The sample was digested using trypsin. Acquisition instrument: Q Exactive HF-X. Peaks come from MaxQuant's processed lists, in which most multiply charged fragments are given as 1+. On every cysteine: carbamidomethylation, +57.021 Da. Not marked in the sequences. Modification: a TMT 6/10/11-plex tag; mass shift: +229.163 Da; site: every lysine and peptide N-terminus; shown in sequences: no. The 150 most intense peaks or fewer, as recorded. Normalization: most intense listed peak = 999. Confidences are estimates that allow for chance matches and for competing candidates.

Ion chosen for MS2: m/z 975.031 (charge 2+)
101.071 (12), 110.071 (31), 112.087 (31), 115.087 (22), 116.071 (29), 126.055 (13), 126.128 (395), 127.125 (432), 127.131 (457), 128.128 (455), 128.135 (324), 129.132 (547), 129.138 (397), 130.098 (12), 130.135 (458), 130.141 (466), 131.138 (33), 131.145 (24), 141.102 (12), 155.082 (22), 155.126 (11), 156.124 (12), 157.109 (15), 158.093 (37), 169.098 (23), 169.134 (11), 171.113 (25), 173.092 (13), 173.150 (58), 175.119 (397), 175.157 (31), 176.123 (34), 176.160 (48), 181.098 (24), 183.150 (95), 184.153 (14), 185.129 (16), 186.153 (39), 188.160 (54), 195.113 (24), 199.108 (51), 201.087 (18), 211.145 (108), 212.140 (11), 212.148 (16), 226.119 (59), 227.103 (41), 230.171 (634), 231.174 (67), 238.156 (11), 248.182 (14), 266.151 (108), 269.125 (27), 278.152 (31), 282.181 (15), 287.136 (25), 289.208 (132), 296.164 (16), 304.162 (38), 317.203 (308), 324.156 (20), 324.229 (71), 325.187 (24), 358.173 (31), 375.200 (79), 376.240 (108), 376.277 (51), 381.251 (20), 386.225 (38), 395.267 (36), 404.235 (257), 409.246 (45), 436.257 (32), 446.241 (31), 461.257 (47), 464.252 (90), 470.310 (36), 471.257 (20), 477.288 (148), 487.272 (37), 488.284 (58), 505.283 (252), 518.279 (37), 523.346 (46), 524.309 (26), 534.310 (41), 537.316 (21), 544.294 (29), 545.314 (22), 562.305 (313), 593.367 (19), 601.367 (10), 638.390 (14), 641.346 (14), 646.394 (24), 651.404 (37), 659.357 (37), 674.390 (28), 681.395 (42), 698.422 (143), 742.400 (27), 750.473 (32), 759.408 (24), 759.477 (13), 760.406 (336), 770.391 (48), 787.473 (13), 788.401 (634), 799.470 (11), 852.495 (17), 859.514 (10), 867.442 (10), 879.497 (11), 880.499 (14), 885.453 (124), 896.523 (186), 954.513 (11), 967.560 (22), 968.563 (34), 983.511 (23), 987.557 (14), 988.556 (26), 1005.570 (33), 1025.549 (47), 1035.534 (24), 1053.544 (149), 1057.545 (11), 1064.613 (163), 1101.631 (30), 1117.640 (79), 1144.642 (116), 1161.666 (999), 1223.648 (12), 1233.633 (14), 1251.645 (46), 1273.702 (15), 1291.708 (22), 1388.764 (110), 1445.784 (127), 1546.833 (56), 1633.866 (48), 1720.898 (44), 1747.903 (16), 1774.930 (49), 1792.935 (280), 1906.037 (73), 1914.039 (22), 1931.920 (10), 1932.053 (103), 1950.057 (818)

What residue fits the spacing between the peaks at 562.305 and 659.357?
Spacing 97.052 -> proline (P), residue mass 97.053.

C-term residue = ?
Arginine, R.

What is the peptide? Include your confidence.
* SSTGPEPPAPTPLLAER [confident, 99%]

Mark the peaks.
| m/z | ion |
|---|---|
| 112.087 | immonium R-NH3 |
| 126.128 | reporter |
| 127.125 | reporter |
| 127.131 | reporter |
| 128.128 | reporter |
| 128.135 | reporter |
| 129.132 | reporter |
| 129.138 | reporter |
| 130.135 | reporter |
| 130.141 | reporter |
| 131.138 | reporter |
| 131.145 | reporter |
| 141.102 | internal-PA-CO |
| 155.082 | internal-GP |
| 157.109 | y1-H2O |
| 158.093 | y1-NH3 |
| 169.098 | internal-PA |
| 171.113 | internal-PT-CO |
| 173.092 | internal-AE-CO |
| 175.119 | y1 |
| 176.123 | y1 iso1 |
| 181.098 | internal-PT-H2O |
| 183.150 | internal-PL-CO |
| 184.153 | internal-PL-CO iso1 |
| 185.129 | internal-LA |
| 195.113 | internal-PP |
| 199.108 | internal-PT |
| 201.087 | internal-AE |
| 211.145 | internal-PL |
| 212.148 | internal-PL iso1 |
| 227.103 | internal-PE |
| 230.171 | cleaved tag |
| 231.174 | cleaved tag iso1 |
| 266.151 | internal-PPA |
| 287.136 | y2-NH3 |
| 289.208 | a1 |
| 304.162 | y2 |
| 317.203 | b1 |
| 324.156 | internal-PEP |
| 324.229 | internal-PLL |
| 358.173 | y3-NH3 |
| 375.200 | y3 |
| 376.240 | a2 |
| 386.225 | b2-H2O |
| 395.267 | internal-PLLA |
| 404.235 | b2 |
| 409.246 | internal-PTPL |
| 464.252 | internal-PPAPT |
| 471.257 | y4-NH3 |
| 477.288 | a3 |
| 487.272 | b3-H2O |
| 488.284 | y4 |
| 505.283 | b3 |
| 524.309 | internal-PLLAE |
| 534.310 | a4 |
| 544.294 | b4-H2O |
| 562.305 | b4 |
| 593.367 | internal-PTPLLA |
| 601.367 | y5 |
| 641.346 | b5-H2O |
| 659.357 | b5 |
| 681.395 | y6-NH3 |
| 698.422 | y6 |
| 760.406 | a6 |
| 770.391 | b6-H2O |
| 788.401 | b6 |
| 799.470 | y7 |
| 867.442 | b7-H2O |
| 879.497 | y8-NH3 |
| 885.453 | b7 |
| 896.523 | y8 |
| 967.560 | y9 |
| 1025.549 | a9 |
| 1035.534 | b9-H2O |
| 1053.544 | b9 |
| 1064.613 | y10 |
| 1144.642 | y11-NH3 |
| 1161.666 | y11 |
| 1223.648 | a11 |
| 1233.633 | b11-H2O |
| 1251.645 | b11 |

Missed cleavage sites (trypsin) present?
No site was missed.

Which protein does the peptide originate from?
Serine/arginine repetitive matrix protein 2 (SRRM2, Q9UQ35), residues 357 to 373.

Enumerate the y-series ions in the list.
y1, y2, y3, y4, y5, y6, y7, y8, y9, y10 and y11.